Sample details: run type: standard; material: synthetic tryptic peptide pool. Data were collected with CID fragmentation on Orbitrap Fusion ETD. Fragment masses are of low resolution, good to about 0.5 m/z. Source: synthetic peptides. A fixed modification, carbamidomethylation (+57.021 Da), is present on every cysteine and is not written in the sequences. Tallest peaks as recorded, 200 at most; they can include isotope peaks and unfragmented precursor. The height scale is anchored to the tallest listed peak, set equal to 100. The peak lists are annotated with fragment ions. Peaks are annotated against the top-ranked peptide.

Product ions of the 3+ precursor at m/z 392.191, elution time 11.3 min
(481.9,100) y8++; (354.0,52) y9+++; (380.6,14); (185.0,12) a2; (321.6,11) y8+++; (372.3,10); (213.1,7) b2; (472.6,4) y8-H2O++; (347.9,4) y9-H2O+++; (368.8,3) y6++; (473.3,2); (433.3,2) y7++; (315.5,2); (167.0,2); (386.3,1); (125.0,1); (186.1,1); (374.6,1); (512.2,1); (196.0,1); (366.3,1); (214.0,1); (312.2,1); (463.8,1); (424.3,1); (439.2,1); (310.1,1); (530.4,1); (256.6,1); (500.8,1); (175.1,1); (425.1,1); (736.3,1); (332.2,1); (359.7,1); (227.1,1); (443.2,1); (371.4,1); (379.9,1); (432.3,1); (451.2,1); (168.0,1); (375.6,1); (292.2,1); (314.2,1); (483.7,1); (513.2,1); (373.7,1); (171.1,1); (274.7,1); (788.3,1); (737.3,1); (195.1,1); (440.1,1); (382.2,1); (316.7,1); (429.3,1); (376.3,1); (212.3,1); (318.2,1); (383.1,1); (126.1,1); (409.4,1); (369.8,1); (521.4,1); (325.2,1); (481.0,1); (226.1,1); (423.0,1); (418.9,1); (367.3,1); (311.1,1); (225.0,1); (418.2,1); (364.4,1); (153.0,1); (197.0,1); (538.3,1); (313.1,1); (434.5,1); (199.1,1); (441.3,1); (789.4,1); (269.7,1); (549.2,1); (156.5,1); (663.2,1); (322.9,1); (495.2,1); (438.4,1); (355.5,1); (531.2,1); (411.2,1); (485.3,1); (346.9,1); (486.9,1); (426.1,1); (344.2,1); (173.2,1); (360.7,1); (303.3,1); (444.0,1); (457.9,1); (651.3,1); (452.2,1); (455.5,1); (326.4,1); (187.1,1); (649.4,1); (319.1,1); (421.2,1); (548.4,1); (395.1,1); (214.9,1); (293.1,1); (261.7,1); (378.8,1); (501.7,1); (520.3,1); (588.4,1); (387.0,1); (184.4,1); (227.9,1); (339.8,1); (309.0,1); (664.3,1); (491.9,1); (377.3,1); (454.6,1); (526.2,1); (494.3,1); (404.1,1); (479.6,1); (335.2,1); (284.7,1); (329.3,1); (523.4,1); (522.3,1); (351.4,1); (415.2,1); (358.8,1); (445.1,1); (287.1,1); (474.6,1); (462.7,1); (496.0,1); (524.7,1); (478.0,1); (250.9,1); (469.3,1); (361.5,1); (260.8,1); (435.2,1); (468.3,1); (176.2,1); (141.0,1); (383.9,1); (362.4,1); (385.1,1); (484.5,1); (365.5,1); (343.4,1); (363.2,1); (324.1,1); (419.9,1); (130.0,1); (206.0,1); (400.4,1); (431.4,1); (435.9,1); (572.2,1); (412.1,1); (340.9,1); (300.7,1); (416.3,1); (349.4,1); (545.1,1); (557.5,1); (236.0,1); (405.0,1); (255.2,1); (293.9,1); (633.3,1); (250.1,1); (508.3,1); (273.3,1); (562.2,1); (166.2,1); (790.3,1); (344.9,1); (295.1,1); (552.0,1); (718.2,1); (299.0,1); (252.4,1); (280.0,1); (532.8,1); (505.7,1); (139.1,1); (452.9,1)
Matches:
#1 DPPESHSLHR, 0.90
Chemical formula: C49H75N17O17; Calculated mass: 1173.5527 Da; Intensity explained: 78%; Bond coverage: 4 of 9; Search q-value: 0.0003; Observed mass: 1173.551 Da; Residues the ladder does not order: S5-R10